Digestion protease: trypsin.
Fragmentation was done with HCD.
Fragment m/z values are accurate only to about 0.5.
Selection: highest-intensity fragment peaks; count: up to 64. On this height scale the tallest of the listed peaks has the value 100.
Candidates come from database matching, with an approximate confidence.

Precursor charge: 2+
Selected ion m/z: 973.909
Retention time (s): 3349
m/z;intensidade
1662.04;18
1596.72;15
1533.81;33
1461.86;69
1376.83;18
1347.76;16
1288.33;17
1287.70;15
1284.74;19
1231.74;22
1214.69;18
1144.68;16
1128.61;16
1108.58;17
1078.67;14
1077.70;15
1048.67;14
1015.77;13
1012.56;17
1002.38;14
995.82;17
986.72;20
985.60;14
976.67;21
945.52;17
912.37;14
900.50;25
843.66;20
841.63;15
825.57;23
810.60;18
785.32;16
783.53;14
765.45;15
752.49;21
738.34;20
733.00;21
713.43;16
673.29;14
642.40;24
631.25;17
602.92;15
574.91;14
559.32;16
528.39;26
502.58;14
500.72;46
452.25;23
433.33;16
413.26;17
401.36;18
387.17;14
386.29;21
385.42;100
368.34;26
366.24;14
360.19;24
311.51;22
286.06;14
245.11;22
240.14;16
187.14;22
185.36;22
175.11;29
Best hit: EGVEAN[+0.9840]DSDEEEAADPIR
Match probability: 90%
Not ruled out: n/a
Modifications: deamidation on N6; Elemental formula: C77H119N21O38; Calculated monoisotopic mass: 1945.8025 Da; Matched intensity: 36%; Source protein: DNA-directed RNA polymerase subunit beta' (rpoC, Q9RVW0); Species: Deinococcus radiodurans; Observed mass: 1945.803 Da; Residues whose order the peaks leave open: E1-G2, E4-A5, N6-D7, D9-E10, P16-I17
Ion assignments: 175.11 (y1); 385.42 (y3); 500.72 (y4); 642.40 (y6); 900.50 (y8); 1144.68 (y10); 1231.74 (y11); 1461.86 (y13); 187.14 (b2); 286.06 (b3); 368.34 (y3-NH3); 1012.56 (y9-NH3); 1214.69 (y11-NH3); 785.32 (b8-H2O); 1287.70 (b12-H2O); 386.29 (y3 iso1)